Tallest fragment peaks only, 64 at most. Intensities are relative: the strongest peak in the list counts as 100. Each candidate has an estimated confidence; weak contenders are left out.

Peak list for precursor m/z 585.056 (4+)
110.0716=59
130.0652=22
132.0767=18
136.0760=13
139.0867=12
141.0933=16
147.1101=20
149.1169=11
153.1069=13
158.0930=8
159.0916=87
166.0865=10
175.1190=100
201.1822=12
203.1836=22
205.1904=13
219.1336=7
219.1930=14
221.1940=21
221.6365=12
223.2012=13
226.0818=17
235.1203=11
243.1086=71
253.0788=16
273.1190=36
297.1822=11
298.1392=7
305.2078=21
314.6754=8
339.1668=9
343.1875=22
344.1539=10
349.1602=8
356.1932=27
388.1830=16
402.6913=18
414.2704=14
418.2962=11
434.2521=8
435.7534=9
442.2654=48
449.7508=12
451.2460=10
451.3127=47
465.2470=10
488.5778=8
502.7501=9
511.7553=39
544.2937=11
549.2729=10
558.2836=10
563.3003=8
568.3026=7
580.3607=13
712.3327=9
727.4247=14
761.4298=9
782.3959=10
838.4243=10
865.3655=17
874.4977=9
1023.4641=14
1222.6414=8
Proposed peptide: [+304.2054]-HWGPFWPHNFFEK[+304.2054]
Est. probability: 0.99
PTMs: an iTRAQ 8-plex tag on the N-terminus and an iTRAQ 8-plex tag on K13
Molecular formula: C102[13C]14H153N27[15N]2O23
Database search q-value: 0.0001
Precursor neutral mass: 2336.195 Da
Residues the ladder does not order: P4-F5, H8-N9
Interpreted peaks:
451.3127 → y1
580.3607 → y2
727.4247 → y3
874.4977 → y4
563.3003 → y6(2+)
1222.6414 → y7
442.2654 → b1
221.6365 → b1(2+)
314.6754 → b2(2+)
343.1875 → b3(2+)
465.2470 → b5(2+)
558.2836 → b6(2+)
488.5778 → b9(3+)
549.2729 → b6-18(2+)
414.2704 → a1
349.1602 → internal PHN
110.0716 → imm(H)
159.0916 → imm(W)
305.2078 → whole tag

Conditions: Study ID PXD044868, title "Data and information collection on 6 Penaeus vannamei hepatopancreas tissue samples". Species of origin: Penaeus vannamei. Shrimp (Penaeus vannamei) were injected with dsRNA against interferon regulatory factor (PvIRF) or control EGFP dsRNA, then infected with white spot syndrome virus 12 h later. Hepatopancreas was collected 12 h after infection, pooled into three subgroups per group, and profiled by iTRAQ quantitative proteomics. Digest: trypsin. Instrument used: Q Exactive HF.